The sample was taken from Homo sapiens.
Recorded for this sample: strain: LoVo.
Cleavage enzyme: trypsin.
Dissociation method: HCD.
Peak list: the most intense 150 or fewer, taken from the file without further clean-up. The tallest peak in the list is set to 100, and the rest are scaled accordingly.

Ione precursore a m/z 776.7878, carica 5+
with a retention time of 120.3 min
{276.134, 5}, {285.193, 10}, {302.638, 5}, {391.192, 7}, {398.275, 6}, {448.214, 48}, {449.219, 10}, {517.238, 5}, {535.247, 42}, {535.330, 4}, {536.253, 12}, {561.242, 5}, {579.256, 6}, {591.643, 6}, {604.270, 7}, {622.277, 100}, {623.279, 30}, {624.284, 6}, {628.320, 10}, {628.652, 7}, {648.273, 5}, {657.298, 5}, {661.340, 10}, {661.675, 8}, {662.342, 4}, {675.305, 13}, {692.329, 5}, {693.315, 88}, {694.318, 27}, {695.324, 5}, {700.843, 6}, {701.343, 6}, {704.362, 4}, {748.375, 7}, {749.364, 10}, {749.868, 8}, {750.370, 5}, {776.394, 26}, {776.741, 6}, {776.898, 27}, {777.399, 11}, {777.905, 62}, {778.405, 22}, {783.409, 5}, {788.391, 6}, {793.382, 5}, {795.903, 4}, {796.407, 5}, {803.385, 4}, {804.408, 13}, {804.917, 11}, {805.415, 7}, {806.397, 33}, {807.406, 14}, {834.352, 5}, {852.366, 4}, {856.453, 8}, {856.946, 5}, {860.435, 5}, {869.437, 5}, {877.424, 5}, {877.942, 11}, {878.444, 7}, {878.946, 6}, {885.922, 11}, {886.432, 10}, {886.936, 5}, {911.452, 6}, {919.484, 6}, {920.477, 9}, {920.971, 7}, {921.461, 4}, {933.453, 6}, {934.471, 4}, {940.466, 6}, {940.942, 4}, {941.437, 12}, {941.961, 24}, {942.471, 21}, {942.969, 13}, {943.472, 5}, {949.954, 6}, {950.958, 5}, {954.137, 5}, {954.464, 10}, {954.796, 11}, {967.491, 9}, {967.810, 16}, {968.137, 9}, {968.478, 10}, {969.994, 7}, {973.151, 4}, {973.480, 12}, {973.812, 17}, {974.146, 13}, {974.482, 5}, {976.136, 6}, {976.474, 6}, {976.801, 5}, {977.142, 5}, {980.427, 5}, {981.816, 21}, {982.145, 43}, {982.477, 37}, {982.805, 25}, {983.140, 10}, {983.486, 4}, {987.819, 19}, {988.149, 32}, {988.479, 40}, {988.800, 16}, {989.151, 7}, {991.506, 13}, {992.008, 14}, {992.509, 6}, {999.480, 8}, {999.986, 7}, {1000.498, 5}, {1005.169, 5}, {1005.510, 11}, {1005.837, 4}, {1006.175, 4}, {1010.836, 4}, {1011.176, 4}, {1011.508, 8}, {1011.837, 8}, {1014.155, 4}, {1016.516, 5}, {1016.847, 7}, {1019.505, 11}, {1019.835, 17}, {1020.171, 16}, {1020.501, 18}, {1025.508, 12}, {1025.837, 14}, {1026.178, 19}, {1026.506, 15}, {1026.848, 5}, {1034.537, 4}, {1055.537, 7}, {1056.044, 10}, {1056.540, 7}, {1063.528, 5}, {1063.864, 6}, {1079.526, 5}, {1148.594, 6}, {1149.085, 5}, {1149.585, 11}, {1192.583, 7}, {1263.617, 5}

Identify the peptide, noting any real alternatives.
[+43.0058]-LKLHSFESHKDEIFQVQWSPHNETILASSGTDR, probability 99%

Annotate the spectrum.
391.192 y3 +TDR, 448.214 y4 +G, 535.247 y5 +S, 622.277 y6 +S, 693.315 y7 +A, 806.397 y8 +L, 919.484 y9 +I, 1149.585 y11 +ET, 1263.617 y12 +N, 700.843 y13++ +H, 749.364 y14++ +P, 885.922 y16++ +WS, 949.954 y17++ +Q, 999.480 y18++ +V, 1063.528 y19++ +Q, 877.424 y23+++, 285.193 b2 +[+43.0058]-LK, 398.275 b3 +L, 535.330 b4 +H, 804.408 b13++, 877.942 b14++ +F, 941.961 b15++ +Q, 628.320 b15+++, 991.506 b16++ +V, 661.340 b16+++, 1055.537 b17++ +Q, 1148.594 b18++ +W, 954.137 b23+++, 987.819 b24+++ +T, 1025.508 b25+++ +I, 517.238 y5-H2O, 604.270 y6-H2O, 302.638 y6-H2O++, 675.305 y7-H2O, 788.391 y8-H2O, 692.329 y13-NH3++, 940.942 y17-H2O++, 941.437 y17-NH3++, 967.491 b8-H2O, 795.903 b13-NH3++, 869.437 b14-NH3++, 933.453 b15-NH3++, 276.134 FQ internal, 449.219 y4 13C, 536.253 y5 13C, 623.279 y6 13C, 624.284 y6 13C2, 628.652 b15+++ 13C, 661.675 b16+++ 13C, 694.318 y7 13C, 695.324 y7 13C2, 701.343 y13++ 13C, 749.868 y14++ 13C, 750.370 y14++ 13C2, 796.407 b13-NH3++ 13C, 807.406 y8 13C, 878.444 b14++ 13C, 878.946 b14++ 13C2, 954.464 b23+++ 13C, 954.796 b23+++ 13C2, 988.149 b24+++ 13C, 988.479 b24+++ 13C2, 992.008 b16++ 13C, 992.509 b16++ 13C2, 999.986 y18++ 13C, 1025.837 b25+++ 13C, 1026.178 b25+++ 13C2, 1026.506 b25+++ 13C3, 1056.044 b17++ 13C, 1056.540 b17++ 13C2

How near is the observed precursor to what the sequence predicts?
m/z (calc) = 776.7868; error = +1.3 ppm.

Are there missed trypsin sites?
The count is 2, after K2 and K10.